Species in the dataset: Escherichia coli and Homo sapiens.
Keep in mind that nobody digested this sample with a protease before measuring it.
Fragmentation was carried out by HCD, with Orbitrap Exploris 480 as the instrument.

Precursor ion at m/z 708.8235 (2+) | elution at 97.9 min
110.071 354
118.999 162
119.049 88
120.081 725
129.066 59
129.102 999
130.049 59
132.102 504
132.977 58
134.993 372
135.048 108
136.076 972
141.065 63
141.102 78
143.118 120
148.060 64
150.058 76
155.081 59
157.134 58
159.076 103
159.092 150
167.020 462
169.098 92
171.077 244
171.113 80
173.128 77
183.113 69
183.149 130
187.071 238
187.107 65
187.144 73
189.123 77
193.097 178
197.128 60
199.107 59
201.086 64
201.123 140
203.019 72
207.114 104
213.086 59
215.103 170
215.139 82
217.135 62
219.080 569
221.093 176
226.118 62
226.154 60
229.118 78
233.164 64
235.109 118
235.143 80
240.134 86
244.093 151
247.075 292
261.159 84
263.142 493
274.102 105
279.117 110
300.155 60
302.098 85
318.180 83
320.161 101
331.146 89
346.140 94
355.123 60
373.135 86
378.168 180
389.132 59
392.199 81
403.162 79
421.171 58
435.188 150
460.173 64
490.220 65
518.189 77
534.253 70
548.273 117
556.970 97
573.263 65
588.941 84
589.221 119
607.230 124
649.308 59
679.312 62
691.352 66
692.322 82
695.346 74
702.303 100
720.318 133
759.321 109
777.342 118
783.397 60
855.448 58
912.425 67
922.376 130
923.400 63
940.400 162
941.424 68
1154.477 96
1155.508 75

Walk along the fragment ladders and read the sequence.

The neutral mass of the precursor (m/z 708.8235, 2+) is 1415.632 Da.

Beginning at water plus a proton (19.018), read the y ions from the C-terminus:
y1 132.102: +113.084 = L/I
y2 263.142: +131.040 = M
y3 378.168: +115.026 = D
Remaining mass between the last y ion and MH+: 1038.47 = a gap that this step does not resolve

b ions: N-terminus first, starting mass one proton (1.007):
b? 187.071: +186.064 = maybe W, or A + D, or E + G; order not shown
b? 244.093: +57.022 = G
b? 373.135: +129.042 = E
b? 460.173: +87.038 = S
b? 607.230: +147.057 = F
b? 720.318: +113.088 = L/I
b? 777.342: +57.024 = G
b? 940.400: +163.058 = Y

Between the cleavages of b 940.400 and y 378.168, by the precursor mass: 99.08 = V

These steps get as far as [gap 186.064]GESFLGYVDML, leaving the gaps open. L stands for leucine or isoleucine, which have the same mass.

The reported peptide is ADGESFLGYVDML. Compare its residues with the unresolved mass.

The gap of 186.064 is AD, calculated 186.064.
Calculated mass 1415.628 Da; observed 1415.632 Da.

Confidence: 99%
Peak assignments: 136.08 (immonium Y) | 120.08 (immonium F) | 132.10 (y1) | 263.14 (y2) | 187.07 (b2) | 378.17 (y3) | 940.40 (b9) | 244.09 (b3) | 435.19 (int. GYVD) | 720.32 (b7) | 607.23 (b6) | 589.22 (b6-H2O) | 777.34 (b8) | 759.32 (b8-H2O) | 274.10 (int. GES) | 159.08 (a2) | 320.16 (int. GYV) | 702.30 (b7-H2O) | 346.14 (int. VDM) | 373.14 (b4) | 302.10 (int. DGE) | 318.18 (int. FLG) | 692.32 (a7) | 460.17 (b5) | 679.31 (y6-H2O) | 355.12 (b4-H2O) | 389.13 (int. DGES) | 421.17 (int. GESF)